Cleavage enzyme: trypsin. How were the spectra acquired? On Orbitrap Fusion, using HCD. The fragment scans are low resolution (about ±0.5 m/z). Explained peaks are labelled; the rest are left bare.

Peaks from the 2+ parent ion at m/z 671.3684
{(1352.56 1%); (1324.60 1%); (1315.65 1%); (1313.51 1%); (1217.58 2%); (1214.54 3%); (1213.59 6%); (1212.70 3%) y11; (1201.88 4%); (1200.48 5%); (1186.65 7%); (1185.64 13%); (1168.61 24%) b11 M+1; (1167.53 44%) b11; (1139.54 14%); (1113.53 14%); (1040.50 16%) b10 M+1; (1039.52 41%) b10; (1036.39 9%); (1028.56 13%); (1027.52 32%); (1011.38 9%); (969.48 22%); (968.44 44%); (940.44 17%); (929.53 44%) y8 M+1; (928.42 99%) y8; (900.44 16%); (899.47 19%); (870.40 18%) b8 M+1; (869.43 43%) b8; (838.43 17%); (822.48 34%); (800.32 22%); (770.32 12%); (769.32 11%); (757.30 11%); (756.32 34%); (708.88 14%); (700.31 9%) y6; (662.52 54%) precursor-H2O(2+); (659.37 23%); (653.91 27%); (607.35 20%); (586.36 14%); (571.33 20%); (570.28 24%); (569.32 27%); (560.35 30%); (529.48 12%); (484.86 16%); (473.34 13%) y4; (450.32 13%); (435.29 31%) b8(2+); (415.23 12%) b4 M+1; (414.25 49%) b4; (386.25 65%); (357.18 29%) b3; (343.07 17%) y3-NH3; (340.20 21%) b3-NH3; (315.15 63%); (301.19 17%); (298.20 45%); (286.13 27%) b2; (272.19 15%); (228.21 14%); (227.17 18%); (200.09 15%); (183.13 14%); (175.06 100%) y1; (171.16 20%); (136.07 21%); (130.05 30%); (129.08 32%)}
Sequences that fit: {"ERAGDLRALGQR": "50%"}
Neutral mass: 1340.722 Da